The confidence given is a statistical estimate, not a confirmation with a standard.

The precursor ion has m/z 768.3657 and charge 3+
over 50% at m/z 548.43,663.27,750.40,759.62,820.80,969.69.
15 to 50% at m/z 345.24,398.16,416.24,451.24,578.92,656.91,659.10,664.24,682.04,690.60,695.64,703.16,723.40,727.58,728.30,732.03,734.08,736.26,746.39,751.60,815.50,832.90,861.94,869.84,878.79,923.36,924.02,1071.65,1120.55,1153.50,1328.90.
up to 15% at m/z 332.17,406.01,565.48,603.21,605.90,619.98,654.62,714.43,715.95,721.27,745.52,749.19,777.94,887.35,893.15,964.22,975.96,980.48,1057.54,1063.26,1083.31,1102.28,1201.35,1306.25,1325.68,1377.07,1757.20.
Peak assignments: 332.17 [y3++] | 451.24 [y1] | 548.43 [y2] | 605.90 [b9++] | 663.27 [y3 or b10++] | 690.60 [y10++] | 721.27 [b11++] | 723.40 [a4] | 734.08 [y4] | 820.80 [b13++] | 878.79 [b14++] | 923.36 [b6] | 1153.50 [b8] | 1325.68 [b10]
Candidate sequences: {"[+304.2071]-DSM[+15.9949]PTATEGDDEADPK[+304.2071]": 0.99}
Modifications: a TMTpro tag on the N-terminus, oxidation on M3 and a TMTpro tag on K16 | Elemental formula: C82[13C]14H153N19[15N]4O39S | Calculated monoisotopic mass: 2302.0768 Da | Mass error: -0.7 ppm | Intensity explained: 28% | From protein: Selenocysteine-specific elongation factor (Eefsec, Q9JHW4) | Position in protein: 369-384 | Measured neutral mass: 2302.075 Da | Stretches of unproven order: D1-A6, T7-E8

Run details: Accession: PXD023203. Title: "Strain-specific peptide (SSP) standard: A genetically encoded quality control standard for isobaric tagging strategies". Organism: Mus musculus. The sample: material: liver; mixed channels: liver from 8 mouse strains (129S1/SvImJ, A/J, C57BL/6J, CAST/EiJ, NOD/ShiLtJ, NZO/HlLtJ, PWK/PhJ, WSB/EiJ). Digestion of the proteins employed trypsin. Fragment spectra were generated by CID and measured on Orbitrap Eclipse. Fragment tolerance: 0.5 m/z.